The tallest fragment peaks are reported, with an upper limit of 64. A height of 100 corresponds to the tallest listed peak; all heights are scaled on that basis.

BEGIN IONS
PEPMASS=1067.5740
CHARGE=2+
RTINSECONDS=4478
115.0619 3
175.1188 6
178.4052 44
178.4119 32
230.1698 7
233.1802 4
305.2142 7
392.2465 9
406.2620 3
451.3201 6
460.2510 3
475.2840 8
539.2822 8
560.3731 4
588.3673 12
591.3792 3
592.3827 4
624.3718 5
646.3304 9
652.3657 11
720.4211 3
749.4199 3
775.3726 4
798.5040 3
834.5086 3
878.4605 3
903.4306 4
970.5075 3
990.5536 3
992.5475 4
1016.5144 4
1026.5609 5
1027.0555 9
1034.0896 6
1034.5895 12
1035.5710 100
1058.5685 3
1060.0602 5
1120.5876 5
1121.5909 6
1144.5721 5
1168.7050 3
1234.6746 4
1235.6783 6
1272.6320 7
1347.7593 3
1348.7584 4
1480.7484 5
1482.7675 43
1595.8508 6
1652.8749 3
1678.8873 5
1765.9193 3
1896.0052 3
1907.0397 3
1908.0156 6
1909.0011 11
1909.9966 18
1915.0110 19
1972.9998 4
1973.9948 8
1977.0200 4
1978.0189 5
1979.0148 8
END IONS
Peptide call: [TMTpro]-SM[Oxidation]LPIQQLQEWGVER (probable)
Modifications: a TMTpro tag on the N-terminus and oxidation on M2; Elemental formula: C88[13C]7H153N23[15N]2O28S; Mass error: +5.7 ppm; Intensity explained: 48%; Protein match: Sedoheptulokinase (SHPK, Q9UHJ6); Position in protein: 412-426; Protein's organism: Homo sapiens; Residues whose order the peaks leave open: G12-E14
Labelled peaks: 175.1188 [y1] | 305.2142 [whole tag] | 392.2465 [b1] | 460.2510 [y4] | 475.2840 [b2-CH4SO] | 539.2822 [b2] | 588.3673 [b3-CH4SO] | 624.3718 [a3] | 646.3304 [y5] | 652.3657 [b3] | 749.4199 [b4] | 775.3726 [y6] | 798.5040 [b5-CH4SO] | 903.4306 [y7] | 990.5536 [b6] | 1016.5144 [y8] | 1035.5710 [precursor-CH4SO(2+)] | 1058.5685 [precursor-H2O(2+)] | 1144.5721 [y9] | 1272.6320 [y10] | 1482.7675 [y12] | 1595.8508 [y13] | 1678.8873 [y14-CH4SO] | 1896.0052 [b14-CH4SO]

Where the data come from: Taxon: Homo sapiens. The sample: strain: HCT116; material: cell lysate; extract: soluble fraction after 48-58 °C heat gradient; multiplexed treatments: water control, O-acetyl-ADP-ribose, ADP-ribose, nicotinamide, NAD, AMP (1 mM each). Cleaved with trypsin. Instrument and fragmentation method: Orbitrap Fusion Lumos, HCD.